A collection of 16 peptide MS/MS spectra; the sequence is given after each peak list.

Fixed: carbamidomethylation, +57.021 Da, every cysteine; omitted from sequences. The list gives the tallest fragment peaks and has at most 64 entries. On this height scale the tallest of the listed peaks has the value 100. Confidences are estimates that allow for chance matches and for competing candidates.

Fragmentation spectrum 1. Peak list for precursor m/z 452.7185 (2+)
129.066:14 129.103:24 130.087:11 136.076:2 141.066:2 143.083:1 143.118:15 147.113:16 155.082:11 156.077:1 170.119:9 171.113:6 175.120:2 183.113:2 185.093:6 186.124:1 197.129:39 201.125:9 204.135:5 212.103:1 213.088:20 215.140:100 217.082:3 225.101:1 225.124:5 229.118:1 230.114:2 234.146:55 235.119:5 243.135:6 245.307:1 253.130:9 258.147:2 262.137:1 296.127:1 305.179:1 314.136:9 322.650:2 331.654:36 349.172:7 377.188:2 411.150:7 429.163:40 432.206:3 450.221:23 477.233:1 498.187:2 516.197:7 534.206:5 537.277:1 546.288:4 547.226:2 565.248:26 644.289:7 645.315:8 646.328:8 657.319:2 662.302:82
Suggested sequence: EIPDTDSK
How sure: 99%
Other contenders: none found
Peak labels: 129.103 (y1-H2O), 130.087 (y1-NH3), 147.113 (y1), 185.093 (int. PD-CO), 213.088 (int. PD), 215.140 (a2), 217.082 (int. DT), 225.124 (b2-H2O), 234.146 (y2), 243.135 (b2), 296.127 (int. PDT-H2O), 314.136 (int. PDT), 322.650 (y6-H2O 2+), 331.654 (y6 2+), 349.172 (y3), 429.163 (int. PDTD), 432.206 (y4-H2O), 450.221 (y4), 516.197 (int. PDTDS), 565.248 (y5), 644.289 (y6-H2O), 662.302 (y6)

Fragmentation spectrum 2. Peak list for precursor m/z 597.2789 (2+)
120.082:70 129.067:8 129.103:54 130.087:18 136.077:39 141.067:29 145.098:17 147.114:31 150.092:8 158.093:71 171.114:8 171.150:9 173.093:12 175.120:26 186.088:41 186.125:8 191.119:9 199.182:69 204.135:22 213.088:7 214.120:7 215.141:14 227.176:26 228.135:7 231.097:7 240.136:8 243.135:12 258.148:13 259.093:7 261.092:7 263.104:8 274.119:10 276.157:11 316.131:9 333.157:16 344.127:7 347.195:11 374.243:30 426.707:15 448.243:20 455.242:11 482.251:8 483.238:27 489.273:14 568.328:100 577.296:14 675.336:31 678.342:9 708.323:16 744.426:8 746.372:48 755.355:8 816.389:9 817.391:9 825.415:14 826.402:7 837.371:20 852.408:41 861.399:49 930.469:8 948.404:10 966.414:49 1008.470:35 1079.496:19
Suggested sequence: NAFDAGEDGLGK
How sure: 99%
Other contenders: none found
Peak labels: 120.082 (immonium F), 129.103 (y1-H2O), 130.087 (y1-NH3), 147.114 (y1), 158.093 (a2), 186.088 (b2), 186.125 (y2-H2O), 204.135 (y2), 228.135 (int. GLG), 316.131 (b3-NH3), 333.157 (b3), 374.243 (y4), 489.273 (y5), 675.336 (y7), 746.372 (y8), 861.399 (y9), 1008.470 (y10), 1079.496 (y11)

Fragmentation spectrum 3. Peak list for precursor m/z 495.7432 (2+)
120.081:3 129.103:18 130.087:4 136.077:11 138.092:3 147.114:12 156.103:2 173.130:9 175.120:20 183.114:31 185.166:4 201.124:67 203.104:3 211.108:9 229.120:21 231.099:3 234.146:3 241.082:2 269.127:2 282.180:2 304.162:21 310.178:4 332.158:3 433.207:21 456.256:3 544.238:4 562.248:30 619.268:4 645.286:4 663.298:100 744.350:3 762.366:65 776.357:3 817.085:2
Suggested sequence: EVVTEEER
How sure: 99%
Other contenders: none found
Peak labels: 175.120 (y1), 201.124 (a2), 203.104 (int. TE-CO), 211.108 (b2-H2O), 229.120 (b2), 231.099 (int. TE), 304.162 (y2), 310.178 (b3-H2O), 433.207 (y3), 544.238 (y4-H2O), 562.248 (y4), 645.286 (y5-H2O), 663.298 (y5), 744.350 (y6-H2O), 762.366 (y6)

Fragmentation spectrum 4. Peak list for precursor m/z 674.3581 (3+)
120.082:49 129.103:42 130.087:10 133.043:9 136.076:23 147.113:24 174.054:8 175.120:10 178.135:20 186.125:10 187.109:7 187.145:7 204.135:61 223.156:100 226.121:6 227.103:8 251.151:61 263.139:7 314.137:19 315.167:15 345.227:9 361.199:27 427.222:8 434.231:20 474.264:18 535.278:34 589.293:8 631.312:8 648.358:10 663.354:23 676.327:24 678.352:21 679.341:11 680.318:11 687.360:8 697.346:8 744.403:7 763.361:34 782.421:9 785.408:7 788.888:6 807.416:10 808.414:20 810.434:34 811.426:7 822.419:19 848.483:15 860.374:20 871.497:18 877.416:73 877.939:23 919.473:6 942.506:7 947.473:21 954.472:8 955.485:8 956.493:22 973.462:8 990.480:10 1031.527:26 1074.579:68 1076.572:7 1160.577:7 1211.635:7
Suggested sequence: HIQGVQFHPESIITTEGK
How sure: 99%
Other contenders: none found
Peak labels: 120.082 (immonium F), 129.103 (y1-H2O), 130.087 (y1-NH3), 147.113 (y1), 186.125 (y2-H2O), 187.109 (y2-NH3), 204.135 (y2), 223.156 (a2), 227.103 (int. PE), 251.151 (b2), 314.137 (int. PES), 315.167 (y3-H2O), 361.199 (b3-H2O), 427.222 (int. PESI), 434.231 (y4), 535.278 (y5), 648.358 (y6), 663.354 (b6), 678.352 (b12-H2O 2+), 687.360 (b12 2+), 744.403 (y7-NH3), 785.408 (b14-H2O 2+), 810.434 (b7), 848.483 (y8), 942.506 (y17 2+), 947.473 (b8), 1074.579 (y10), 1211.635 (y11)

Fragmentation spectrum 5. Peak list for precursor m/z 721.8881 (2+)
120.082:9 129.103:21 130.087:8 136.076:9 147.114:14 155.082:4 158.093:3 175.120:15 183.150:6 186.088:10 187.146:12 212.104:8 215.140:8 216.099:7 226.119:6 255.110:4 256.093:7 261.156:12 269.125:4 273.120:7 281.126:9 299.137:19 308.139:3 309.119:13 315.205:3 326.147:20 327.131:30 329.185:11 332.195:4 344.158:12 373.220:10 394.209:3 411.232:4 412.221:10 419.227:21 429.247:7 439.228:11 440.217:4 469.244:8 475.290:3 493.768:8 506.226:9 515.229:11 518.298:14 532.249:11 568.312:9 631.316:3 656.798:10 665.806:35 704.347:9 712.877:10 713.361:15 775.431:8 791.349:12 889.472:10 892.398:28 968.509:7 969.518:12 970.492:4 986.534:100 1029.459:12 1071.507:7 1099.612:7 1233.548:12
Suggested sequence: QGSALPNGTVVSANK
How sure: 99%
Other contenders: none found
Peak labels: 129.103 (y1-H2O), 130.087 (y1-NH3), 147.114 (y1), 158.093 (a2), 186.088 (b2), 212.104 (int. PN), 216.099 (int. GSA), 255.110 (b3-H2O), 256.093 (b3-NH3), 261.156 (y2), 269.125 (int. PNG), 273.120 (b3), 326.147 (b4-H2O), 327.131 (b4-NH3), 329.185 (int. GSAL), 332.195 (y3), 344.158 (b4), 419.227 (y4), 439.228 (b5-H2O), 440.217 (b5-NH3), 469.244 (int. PNGTV), 493.768 (y10 2+), 518.298 (y5), 568.312 (int. PNGTVV), 712.877 (prec-H2O 2+), 713.361 (prec-NH3 2+), 775.431 (y8), 889.472 (y9), 968.509 (y10-H2O), 969.518 (y10-NH3), 986.534 (y10), 1099.612 (y11)

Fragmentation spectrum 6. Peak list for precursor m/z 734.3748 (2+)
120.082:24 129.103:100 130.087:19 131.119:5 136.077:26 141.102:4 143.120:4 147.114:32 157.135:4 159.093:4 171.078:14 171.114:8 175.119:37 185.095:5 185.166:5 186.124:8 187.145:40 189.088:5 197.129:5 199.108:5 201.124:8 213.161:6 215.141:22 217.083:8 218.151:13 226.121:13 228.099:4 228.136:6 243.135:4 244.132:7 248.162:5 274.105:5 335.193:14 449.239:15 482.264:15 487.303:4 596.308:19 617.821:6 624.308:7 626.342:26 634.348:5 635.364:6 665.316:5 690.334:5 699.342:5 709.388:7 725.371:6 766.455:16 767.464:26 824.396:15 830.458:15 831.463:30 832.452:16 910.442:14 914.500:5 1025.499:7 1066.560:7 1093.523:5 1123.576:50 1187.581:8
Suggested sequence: TDKGDELLFNSTK
How sure: 99%
Other contenders: none found
Peak labels: 120.082 (immonium F), 129.103 (y1-H2O), 130.087 (y1-NH3), 147.114 (y1), 189.088 (a2), 217.083 (b2), 248.162 (y2), 335.193 (y3), 449.239 (y4), 596.308 (y5), 617.821 (y11-NH3 2+), 626.342 (y11 2+), 709.388 (y6), 725.371 (prec-H2O 2+), 1066.560 (y9), 1123.576 (y10)

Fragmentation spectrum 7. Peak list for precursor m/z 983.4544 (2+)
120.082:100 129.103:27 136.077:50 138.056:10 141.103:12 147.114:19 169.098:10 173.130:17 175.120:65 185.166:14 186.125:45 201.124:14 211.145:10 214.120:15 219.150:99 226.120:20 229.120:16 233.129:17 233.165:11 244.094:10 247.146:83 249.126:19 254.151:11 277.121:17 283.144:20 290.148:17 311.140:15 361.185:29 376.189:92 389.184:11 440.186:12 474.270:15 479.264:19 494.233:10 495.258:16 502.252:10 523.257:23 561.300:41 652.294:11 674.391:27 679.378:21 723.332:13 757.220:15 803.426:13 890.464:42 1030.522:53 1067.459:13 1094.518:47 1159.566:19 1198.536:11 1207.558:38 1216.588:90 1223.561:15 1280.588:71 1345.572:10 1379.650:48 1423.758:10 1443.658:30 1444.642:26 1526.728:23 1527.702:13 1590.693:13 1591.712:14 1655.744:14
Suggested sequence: FVEFYGEGM[Oxidation]SELSLADR
How sure: 99%
Other contenders: none found
Peak labels: 120.082 (immonium F), 136.077 (immonium Y), 173.130 (int. LS-CO), 175.120 (y1), 201.124 (int. LS), 219.150 (a2), 229.120 (int. VE), 244.094 (int. GEG), 247.146 (b2), 249.126 (int. EF-CO), 277.121 (int. EF), 283.144 (int. FY-CO), 290.148 (y2), 311.140 (int. FY), 361.185 (y3), 376.189 (b3), 440.186 (int. EFY), 474.270 (y4), 523.257 (b4), 561.300 (y5), 674.391 (y6), 803.426 (y7), 890.464 (y8), 1030.522 (y10-CH4SO), 1094.518 (y10), 1159.566 (y11-CH4SO), 1216.588 (y12-CH4SO), 1223.561 (y11), 1280.588 (y12), 1379.650 (y13-CH4SO), 1443.658 (y13), 1526.728 (y14-CH4SO)

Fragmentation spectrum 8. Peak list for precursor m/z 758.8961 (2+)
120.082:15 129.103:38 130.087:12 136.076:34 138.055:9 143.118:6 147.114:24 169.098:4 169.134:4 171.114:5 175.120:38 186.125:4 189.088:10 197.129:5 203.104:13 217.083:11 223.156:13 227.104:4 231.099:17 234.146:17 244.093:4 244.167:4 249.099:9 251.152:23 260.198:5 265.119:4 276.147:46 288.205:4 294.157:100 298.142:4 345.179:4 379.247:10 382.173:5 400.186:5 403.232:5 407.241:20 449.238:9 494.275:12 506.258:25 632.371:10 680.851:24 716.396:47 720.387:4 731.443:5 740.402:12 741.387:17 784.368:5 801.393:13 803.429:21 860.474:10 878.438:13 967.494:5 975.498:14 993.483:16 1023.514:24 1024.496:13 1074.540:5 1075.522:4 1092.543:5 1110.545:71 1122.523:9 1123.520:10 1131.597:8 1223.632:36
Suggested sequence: GVHLSGYSPLGSQSK
How sure: 99%
Other contenders: none found
Peak labels: 129.103 (a2), 130.087 (y1-NH3), 136.076 (immonium Y), 143.118 (int. LG-CO), 147.114 (y1), 171.114 (int. LG), 223.156 (int. HL-CO), 234.146 (y2), 251.152 (int. HL), 276.147 (b3-H2O), 294.157 (b3), 345.179 (y3-NH3), 379.247 (a4), 407.241 (b4), 449.238 (y4), 494.275 (b5), 506.258 (y5), 680.851 (y13 2+), 716.396 (y7), 801.393 (b8), 803.429 (y8), 1023.514 (y10), 1092.543 (y11-H2O), 1110.545 (y11), 1223.632 (y12)

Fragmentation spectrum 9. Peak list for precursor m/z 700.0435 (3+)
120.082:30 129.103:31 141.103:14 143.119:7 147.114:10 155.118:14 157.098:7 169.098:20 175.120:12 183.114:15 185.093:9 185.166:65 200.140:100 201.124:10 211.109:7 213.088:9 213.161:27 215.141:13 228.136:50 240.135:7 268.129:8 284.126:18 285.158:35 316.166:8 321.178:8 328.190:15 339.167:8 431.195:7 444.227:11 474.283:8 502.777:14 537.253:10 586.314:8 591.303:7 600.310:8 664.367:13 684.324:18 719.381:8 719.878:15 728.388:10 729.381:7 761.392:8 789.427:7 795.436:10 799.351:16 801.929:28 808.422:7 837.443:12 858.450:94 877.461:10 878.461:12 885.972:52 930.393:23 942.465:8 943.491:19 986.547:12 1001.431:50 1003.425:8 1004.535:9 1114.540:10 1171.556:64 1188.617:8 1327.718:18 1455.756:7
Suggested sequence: VLDPAFQGVGQKPGTEIWR
How sure: 99%
Other contenders: none found
Peak labels: 120.082 (immonium F), 175.120 (y1), 185.166 (a2), 213.161 (b2), 284.126 (int. DPA), 285.158 (int. QGV), 316.166 (int. PAF), 328.190 (b3), 431.195 (int. DPAF), 444.227 (int. PAFQ), 474.283 (y3), 586.314 (y10 2+), 664.367 (y12 2+), 719.381 (y13-H2O 2+), 719.878 (y13-NH3 2+), 728.388 (y13 2+), 761.392 (y6), 801.929 (y14 2+), 837.443 (y15 2+), 858.450 (y7), 877.461 (y16-NH3 2+), 885.972 (y16 2+), 943.491 (y17 2+), 986.547 (y8), 1327.718 (y12), 1455.756 (y13)

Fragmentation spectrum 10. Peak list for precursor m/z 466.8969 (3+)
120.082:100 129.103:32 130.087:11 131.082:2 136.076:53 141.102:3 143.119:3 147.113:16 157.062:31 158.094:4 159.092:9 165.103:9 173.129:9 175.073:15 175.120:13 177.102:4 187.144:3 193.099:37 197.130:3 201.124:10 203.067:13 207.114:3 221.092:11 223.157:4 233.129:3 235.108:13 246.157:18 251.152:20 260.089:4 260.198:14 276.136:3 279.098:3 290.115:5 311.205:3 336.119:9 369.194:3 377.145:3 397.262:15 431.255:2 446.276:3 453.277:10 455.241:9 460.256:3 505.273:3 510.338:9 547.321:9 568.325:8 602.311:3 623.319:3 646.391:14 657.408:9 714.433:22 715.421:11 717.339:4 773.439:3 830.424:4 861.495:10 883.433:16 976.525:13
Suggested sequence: SDGYDFGFLHIK
How sure: 99%
Other contenders: none found
Peak labels: 120.082 (immonium F), 129.103 (y1-H2O), 130.087 (y1-NH3), 136.076 (immonium Y), 147.113 (y1), 175.073 (a2), 193.099 (int. GY-CO), 203.067 (b2), 221.092 (int. GY), 223.157 (int. LH-CO), 251.152 (int. LH), 260.089 (b3), 260.198 (y2), 279.098 (int. YD), 336.119 (int. DGY), 397.262 (y3), 431.255 (y7 2+), 455.241 (int. GFLH), 510.338 (y4), 657.408 (y5), 714.433 (y6), 861.495 (y7), 976.525 (y8)

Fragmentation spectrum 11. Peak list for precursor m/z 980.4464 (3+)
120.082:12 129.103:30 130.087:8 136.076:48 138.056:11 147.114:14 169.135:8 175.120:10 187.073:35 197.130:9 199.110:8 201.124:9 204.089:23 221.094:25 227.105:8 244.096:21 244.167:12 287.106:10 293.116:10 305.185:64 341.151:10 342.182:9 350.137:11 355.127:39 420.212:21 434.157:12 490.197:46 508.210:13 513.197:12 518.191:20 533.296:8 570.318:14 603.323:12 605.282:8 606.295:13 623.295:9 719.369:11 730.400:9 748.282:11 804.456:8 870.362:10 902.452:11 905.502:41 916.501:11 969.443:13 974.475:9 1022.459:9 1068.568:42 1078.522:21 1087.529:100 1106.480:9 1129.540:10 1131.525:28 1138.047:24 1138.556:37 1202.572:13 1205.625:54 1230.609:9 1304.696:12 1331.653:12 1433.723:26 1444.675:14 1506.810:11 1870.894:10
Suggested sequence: EGEGYETPENGDEVEVHYTGTLLDGTK
How sure: 99%
Other contenders: none found
Peak labels: 129.103 (y1-H2O), 130.087 (y1-NH3), 136.076 (immonium Y), 147.114 (y1), 187.073 (b2), 199.110 (int. TP), 221.094 (int. GY), 227.105 (int. PE), 244.096 (int. EN), 293.116 (int. YE), 305.185 (y3), 341.151 (int. PEN), 350.137 (int. EGY), 355.127 (b4-H2O), 420.212 (y4), 513.197 (int. PENGD), 518.191 (b5-H2O), 533.296 (y5), 603.323 (y11 2+), 730.400 (y7-NH3), 748.282 (b7-H2O), 804.456 (y8), 905.502 (y9), 974.475 (y18 2+), 1068.568 (y10), 1078.522 (y20-H2O 2+), 1087.529 (y20 2+), 1129.540 (y21-NH3 2+), 1138.047 (y21 2+), 1138.556 (y21 2+ isotope), 1202.572 (y22 2+), 1205.625 (y11), 1304.696 (y12)

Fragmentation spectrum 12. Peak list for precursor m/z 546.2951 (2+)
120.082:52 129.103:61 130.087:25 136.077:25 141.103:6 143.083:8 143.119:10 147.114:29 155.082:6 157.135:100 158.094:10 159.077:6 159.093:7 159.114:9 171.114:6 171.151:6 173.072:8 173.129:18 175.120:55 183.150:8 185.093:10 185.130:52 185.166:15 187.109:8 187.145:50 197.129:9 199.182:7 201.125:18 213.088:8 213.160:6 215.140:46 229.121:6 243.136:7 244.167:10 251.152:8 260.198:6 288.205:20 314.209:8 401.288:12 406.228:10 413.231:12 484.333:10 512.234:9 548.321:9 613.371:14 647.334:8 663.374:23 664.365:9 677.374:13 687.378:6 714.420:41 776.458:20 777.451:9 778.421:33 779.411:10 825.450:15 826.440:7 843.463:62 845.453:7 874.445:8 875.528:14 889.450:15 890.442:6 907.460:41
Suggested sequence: ALETEM[Oxidation]LLR
How sure: 99%
Other contenders: none found
Peak labels: 157.135 (a2), 158.094 (y1-NH3), 175.120 (y1), 185.130 (b2), 288.205 (y2), 401.288 (y3), 548.321 (y4), 613.371 (y5-CH4SO), 677.374 (y5), 714.420 (y6-CH4SO), 778.421 (y6), 843.463 (y7-CH4SO), 889.450 (y7-H2O), 890.442 (y7-NH3), 907.460 (y7)

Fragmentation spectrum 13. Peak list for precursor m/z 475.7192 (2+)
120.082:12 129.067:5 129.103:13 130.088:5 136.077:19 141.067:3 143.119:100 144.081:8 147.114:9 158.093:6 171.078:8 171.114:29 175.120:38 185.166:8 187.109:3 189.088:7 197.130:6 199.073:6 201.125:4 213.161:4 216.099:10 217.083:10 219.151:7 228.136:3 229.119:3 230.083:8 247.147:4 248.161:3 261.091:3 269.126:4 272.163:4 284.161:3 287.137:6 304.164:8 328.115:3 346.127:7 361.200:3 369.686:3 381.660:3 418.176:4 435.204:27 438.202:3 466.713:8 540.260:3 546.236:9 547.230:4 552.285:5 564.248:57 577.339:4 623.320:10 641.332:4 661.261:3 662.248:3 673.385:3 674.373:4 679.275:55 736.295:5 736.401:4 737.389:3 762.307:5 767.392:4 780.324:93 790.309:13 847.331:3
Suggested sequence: GLTDEMER
How sure: 99%
Other contenders: none found
Peak labels: 143.119 (a2), 158.093 (y1-NH3), 171.114 (b2), 175.120 (y1), 189.088 (int. TD-CO), 199.073 (int. TD-H2O), 217.083 (int. TD), 261.091 (int. EM), 272.163 (b3), 287.137 (y2-NH3), 304.164 (y2), 328.115 (int. TDE-H2O), 346.127 (int. TDE), 381.660 (y6-H2O 2+), 418.176 (y3-NH3), 435.204 (y3), 438.202 (y7-H2O 2+), 466.713 (prec-H2O 2+), 546.236 (y4-H2O), 564.248 (y4), 661.261 (y5-H2O), 662.248 (y5-NH3), 679.275 (y5), 762.307 (y6-H2O), 780.324 (y6)

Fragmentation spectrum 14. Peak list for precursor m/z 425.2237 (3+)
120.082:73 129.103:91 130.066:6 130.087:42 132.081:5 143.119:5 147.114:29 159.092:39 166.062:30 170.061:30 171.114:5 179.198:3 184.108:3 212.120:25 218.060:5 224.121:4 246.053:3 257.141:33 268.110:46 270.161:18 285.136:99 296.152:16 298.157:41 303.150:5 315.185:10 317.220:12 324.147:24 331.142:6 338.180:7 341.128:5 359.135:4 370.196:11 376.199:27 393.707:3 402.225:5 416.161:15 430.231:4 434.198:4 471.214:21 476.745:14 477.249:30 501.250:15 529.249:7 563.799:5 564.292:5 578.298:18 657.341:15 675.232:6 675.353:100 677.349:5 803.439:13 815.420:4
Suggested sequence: FHWKPTCGIK
How sure: 99%
Other contenders: none found
Peak labels: 120.082 (immonium F), 129.103 (y1-H2O), 130.087 (y1-NH3), 143.119 (int. GI-CO), 147.114 (y1), 159.092 (immonium W), 171.114 (int. GI), 218.060 (int. CG), 257.141 (a2), 285.136 (b2), 296.152 (int. HW-CO), 315.185 (int. WK), 317.220 (y3), 324.147 (int. HW), 338.180 (y6 2+), 376.199 (y9 3+), 393.707 (y7-NH3 2+), 402.225 (y7 2+), 416.161 (int. PTCG), 471.214 (b3), 477.249 (y4), 529.249 (int. PTCGI), 563.799 (y9 2+), 578.298 (y5), 657.341 (y6-H2O), 675.353 (y6), 803.439 (y7)

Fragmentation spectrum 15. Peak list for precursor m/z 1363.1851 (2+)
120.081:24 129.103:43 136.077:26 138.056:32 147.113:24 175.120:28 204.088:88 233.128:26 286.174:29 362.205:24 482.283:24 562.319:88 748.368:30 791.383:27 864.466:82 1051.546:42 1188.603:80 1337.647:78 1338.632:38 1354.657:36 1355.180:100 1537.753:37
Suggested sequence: YADRLEPYITDTVHFINDSISQK
How sure: 90%
Other contenders: none found
Peak labels: 120.081 (immonium F), 129.103 (y1-H2O), 136.077 (immonium Y), 147.113 (y1), 362.205 (y3), 562.319 (y5), 748.368 (b6), 791.383 (y7), 1051.546 (y9), 1188.603 (y10), 1337.647 (b11), 1354.657 (prec-NH3 2+), 1537.753 (b13)

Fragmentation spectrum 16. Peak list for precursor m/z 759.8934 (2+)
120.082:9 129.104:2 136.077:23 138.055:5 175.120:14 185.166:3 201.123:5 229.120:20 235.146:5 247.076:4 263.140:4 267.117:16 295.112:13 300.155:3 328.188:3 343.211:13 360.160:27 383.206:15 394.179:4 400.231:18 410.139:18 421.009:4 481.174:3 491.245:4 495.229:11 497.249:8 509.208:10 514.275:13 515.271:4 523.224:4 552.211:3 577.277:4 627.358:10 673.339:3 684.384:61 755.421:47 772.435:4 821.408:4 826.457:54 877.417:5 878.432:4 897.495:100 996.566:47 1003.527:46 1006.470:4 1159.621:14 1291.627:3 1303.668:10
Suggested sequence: LDMYVAAAGINPQR
How sure: 99%
Other contenders: none found
Peak labels: 136.077 (immonium Y), 175.120 (y1), 201.123 (a2), 229.120 (b2), 235.146 (int. YV-CO), 247.076 (int. DM), 263.140 (int. YV), 267.117 (int. MY-CO), 295.112 (int. MY), 360.160 (b3), 383.206 (y3-NH3), 394.179 (int. MYV), 400.231 (y3), 410.139 (int. DMY), 495.229 (a4), 497.249 (y4-NH3), 509.208 (int. DMYV), 514.275 (y4), 523.224 (b4), 627.358 (y5), 684.384 (y6), 755.421 (y7), 826.457 (y8), 897.495 (y9), 996.566 (y10), 1159.621 (y11)

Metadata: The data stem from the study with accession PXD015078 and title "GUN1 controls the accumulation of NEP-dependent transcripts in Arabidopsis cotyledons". Organism: Arabidopsis thaliana. The enzyme used for digestion was trypsin. The instrument used was Q Exactive.